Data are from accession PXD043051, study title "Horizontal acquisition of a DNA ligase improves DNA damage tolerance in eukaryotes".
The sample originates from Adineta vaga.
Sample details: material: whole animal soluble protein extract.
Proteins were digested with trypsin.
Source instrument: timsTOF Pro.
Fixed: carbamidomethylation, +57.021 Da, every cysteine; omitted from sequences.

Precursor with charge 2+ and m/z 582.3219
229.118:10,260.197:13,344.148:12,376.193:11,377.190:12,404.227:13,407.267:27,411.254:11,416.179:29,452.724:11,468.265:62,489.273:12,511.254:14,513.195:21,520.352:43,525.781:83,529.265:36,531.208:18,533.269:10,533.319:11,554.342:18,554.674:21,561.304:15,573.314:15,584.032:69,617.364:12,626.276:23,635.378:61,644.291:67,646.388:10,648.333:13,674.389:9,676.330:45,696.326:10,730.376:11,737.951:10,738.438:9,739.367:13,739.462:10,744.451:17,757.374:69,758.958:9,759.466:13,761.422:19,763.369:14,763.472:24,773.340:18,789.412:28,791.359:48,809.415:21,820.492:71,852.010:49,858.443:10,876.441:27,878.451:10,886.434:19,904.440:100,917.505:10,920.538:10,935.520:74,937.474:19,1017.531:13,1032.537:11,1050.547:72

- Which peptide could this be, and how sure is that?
  LDN[Deamidated]GKDLFIK (0.99)

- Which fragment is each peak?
  y(2)+ 260.197
y(3)+ 407.267
y(4)+ 520.352
y(5)+ 635.378
y(6)+ 763.472
y(7)+ 820.492
y(8)+ 935.520
y(8)++ 468.265
y(9)+ 1050.547
y(9)++ 525.781
b(2)+ 229.118
b(3)+ 344.148
b(5)+ 529.265
b(6)+ 644.291
b(7)+ 757.374
b(8)+ 904.440
b(8)++ 452.724
b(9)+ 1017.531
y(5)-H2O+ 617.364
y(8)-H2O+ 917.505
y(9)-H2O+ 1032.537
b(5)-H2O+ 511.254
b(6)-H2O+ 626.276
b(7)-H2O+ 739.367
b(8)-H2O+ 886.434
precursor-H2O++ 573.314
DN[Deamidated]GK internal 416.179
DLFI internal 489.273

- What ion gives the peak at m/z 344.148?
  The peak at m/z 344.148 is b(3)+: the first 3 residues (LDN), charge 1+.